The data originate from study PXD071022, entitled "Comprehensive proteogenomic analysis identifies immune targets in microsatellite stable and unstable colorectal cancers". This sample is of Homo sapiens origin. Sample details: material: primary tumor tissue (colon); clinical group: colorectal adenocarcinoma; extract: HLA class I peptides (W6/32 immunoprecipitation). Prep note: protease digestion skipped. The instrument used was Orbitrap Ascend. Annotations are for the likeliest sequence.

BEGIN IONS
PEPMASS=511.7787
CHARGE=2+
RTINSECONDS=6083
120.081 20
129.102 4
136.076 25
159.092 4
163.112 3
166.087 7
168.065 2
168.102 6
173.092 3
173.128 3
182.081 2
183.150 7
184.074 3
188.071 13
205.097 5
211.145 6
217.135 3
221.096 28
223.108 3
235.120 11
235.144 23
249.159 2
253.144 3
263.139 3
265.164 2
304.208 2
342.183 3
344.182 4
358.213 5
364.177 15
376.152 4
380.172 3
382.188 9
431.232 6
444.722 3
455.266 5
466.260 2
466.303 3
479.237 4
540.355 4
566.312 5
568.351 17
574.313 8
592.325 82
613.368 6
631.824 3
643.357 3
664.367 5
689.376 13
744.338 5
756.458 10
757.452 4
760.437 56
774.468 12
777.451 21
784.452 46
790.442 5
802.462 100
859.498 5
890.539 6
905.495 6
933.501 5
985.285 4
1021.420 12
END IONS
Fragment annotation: immonium F = 120.08, int. PL-CO = 183.15, int. PL = 211.15, y2 = 221.10, b2 = 235.12, int. PFP = 342.18, int. FPL = 358.21, b3-H2O = 364.18, b3 = 382.19, y4 = 431.23, int. PFPL = 455.27, b4 = 479.24, b5-H2O = 574.31, b5 = 592.33, b6 = 689.38, a7 = 774.47, b7-H2O = 784.45, b7 = 802.46, b8 = 933.50
Interpretation: HPFPLPLMA
Posterior probability: 0.99
Modifications: none
Intensity explained: 55%
From protein: Prospero homeobox protein 1 (PROX1, Q92786)
Neutral mass: 1021.543 Da
Residues the ladder does not order: H1-P2